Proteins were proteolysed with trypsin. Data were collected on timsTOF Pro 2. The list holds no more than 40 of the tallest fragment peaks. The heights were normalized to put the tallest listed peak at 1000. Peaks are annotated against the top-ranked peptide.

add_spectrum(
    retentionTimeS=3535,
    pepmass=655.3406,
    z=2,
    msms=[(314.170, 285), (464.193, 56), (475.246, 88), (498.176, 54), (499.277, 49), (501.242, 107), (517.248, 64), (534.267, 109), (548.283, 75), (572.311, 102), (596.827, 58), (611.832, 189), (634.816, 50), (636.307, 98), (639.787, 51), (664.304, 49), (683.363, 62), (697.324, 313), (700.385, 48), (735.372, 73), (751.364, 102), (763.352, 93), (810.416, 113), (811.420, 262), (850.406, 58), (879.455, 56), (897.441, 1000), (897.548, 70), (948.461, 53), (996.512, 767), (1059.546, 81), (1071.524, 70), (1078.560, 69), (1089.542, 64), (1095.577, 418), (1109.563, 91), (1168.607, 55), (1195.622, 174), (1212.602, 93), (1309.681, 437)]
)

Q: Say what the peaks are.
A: y4 = 534.27, y5 = 697.32, y6 = 810.42, y7 = 897.44, y8 = 996.51, y9 = 1095.58, b3 = 314.17, y4-17 = 517.25, y9-17 = 1078.56, parent = 1309.68, int. YHY = 464.19, int. SLYH = 501.24

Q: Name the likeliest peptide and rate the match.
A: DVVVSLYHYSK
Assignment confidence: very strong

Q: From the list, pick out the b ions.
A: b3.

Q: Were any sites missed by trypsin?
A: Zero missed sites.

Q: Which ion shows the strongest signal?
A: The peak at m/z 897.441 is assigned to y7, which represents the last 7 residues (SLYHYSK), charge 1+.